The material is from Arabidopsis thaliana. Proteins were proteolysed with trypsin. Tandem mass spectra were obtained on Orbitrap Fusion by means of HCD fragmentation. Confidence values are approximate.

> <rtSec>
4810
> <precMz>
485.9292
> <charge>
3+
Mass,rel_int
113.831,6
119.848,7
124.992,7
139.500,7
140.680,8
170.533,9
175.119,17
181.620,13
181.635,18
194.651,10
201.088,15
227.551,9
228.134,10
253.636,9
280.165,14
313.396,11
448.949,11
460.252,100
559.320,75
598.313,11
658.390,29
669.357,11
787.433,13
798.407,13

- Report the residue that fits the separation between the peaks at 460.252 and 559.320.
  Gap 99.068: valine (V), residue mass 99.068.

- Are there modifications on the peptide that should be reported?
  No, none to report.

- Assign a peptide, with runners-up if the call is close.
  VQQELAEVVGLDR
Certainty: firm, 99%

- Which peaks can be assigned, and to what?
  y1+ = 175.12 | y4+ = 460.25 | y5+ = 559.32 | y5++ = 280.17 | y6+ = 658.39 | y7+ = 787.43 | b2+ = 228.13 | b5+ = 598.31 | b6+ = 669.36 | b7+ = 798.41 | internal AE = 201.09

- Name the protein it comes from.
  Cytochrome P450 84A1 (CYP84A1, Q42600), residues 345 to 357; number of other genes with the same peptide: 2.

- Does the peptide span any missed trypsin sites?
  No missed cleavages.

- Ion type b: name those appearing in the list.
  b2, b5, b6 and b7.